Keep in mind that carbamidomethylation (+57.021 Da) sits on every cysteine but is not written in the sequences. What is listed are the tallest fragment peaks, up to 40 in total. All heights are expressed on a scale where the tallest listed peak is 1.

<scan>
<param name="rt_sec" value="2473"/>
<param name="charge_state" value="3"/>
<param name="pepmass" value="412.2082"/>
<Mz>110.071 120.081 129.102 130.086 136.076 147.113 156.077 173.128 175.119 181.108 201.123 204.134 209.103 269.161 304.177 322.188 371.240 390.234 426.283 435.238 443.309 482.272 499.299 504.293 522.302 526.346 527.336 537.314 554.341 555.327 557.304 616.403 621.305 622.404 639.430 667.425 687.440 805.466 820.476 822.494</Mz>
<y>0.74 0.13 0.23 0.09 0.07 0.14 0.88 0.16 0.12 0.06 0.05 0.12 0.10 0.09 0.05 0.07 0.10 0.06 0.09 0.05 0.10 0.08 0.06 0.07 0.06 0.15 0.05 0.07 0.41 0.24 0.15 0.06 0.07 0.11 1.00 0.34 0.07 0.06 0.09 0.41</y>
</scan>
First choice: KDEEGLQIM[+15.9949]R, probability 0.60; none of these, probability 0.40
Fragment assignments: 175.12 -> y1 | 435.24 -> y3 | 371.24 -> y3-CH4SO | 499.30 -> y4-CH4SO

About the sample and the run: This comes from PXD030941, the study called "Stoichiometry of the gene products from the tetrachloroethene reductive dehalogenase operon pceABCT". Protein digestion was performed with trypsin. The instrument in this experiment was Orbitrap Exploris 480.